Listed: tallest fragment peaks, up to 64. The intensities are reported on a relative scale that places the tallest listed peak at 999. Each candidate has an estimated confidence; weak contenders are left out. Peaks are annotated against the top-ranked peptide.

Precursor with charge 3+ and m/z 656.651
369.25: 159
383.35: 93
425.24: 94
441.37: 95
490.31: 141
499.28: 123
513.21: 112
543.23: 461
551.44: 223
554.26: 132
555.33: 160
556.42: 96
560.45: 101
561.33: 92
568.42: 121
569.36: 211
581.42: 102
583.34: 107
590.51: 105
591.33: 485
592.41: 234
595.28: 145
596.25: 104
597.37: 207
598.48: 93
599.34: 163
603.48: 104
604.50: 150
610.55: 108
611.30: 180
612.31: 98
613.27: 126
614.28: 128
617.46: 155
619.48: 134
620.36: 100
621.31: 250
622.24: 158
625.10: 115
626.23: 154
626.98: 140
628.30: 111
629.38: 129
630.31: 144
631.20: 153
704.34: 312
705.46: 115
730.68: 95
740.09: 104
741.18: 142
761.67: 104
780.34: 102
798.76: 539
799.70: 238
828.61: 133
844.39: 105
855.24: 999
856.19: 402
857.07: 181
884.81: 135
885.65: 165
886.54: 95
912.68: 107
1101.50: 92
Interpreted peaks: y3 = 490.31, b9++ = 551.44, y4 = 591.33, y4 M+1 = 592.41, y9++ = 619.48, y5 = 704.34, y5 M+1 = 705.46, b12++ = 740.09, y11++ = 741.18, y12++ = 798.76, b7 = 844.39, y13++ = 855.24, b9 = 1101.50
Call: SD(cam)LDDQLKEYITEWR
Probability: 50%
Not ruled out: (cam)-SDLDDQLKEYITEWR [30%]; none of these [20%]
The fragments leave the site open.

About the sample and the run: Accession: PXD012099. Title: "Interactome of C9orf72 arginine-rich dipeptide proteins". The sample was obtained from Drosophila melanogaster. Experimental condition: material: brain (adult neurons); genotype: elavGS-driven polyPR (90-100 repeats) with GSTAP tag; treatment: bait: polyPR; extract: tandem affinity purification (GSTAP). Cleavage enzyme: trypsin. MS2 spectra: CID, acquired on LTQ Orbitrap Velos. Low-resolution MS/MS; allow 0.5 m/z on fragment masses.